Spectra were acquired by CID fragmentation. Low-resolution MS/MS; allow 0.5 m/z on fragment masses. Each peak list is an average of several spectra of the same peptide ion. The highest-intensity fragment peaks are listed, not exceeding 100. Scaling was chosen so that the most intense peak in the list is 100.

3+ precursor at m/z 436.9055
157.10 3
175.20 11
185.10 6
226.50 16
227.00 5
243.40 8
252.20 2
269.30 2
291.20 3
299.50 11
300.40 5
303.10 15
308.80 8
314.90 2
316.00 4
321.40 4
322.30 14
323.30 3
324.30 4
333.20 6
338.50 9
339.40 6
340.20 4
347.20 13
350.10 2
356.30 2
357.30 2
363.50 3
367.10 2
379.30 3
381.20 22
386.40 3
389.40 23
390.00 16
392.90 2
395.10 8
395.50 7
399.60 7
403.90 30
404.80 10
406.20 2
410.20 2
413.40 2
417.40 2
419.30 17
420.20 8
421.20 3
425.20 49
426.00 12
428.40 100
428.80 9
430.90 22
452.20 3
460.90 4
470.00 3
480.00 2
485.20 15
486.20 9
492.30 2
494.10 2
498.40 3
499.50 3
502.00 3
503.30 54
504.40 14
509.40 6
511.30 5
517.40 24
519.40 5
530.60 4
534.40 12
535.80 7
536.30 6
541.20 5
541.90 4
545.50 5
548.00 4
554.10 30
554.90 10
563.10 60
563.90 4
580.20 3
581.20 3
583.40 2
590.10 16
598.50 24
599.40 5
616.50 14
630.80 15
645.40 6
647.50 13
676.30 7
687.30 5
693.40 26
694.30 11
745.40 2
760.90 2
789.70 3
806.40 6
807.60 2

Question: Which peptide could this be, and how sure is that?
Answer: LAAHNGEINTLR [0.99]

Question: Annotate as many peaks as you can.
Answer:
  175.20 y1
  308.80 y5²⁺
  347.20 b7²⁺
  389.40 y3
  403.90 b8²⁺
  503.30 y4
  504.40 y4 13C
  563.10 y10²⁺
  598.50 y11²⁺ or y5-H2O
  616.50 y5
  693.40 b7
  694.30 b7 13C
  745.40 y6
  806.40 b8
  807.60 b8 13C

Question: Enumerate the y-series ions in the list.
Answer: y1, y3, y4, y5, y6 and y10.

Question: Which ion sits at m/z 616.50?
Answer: m/z 616.50 = y5; the last 5 residues (INTLR), charge 1+.

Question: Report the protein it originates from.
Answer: Glutamate synthase [NADH] (glt1, Q9C102), residues 299 to 310.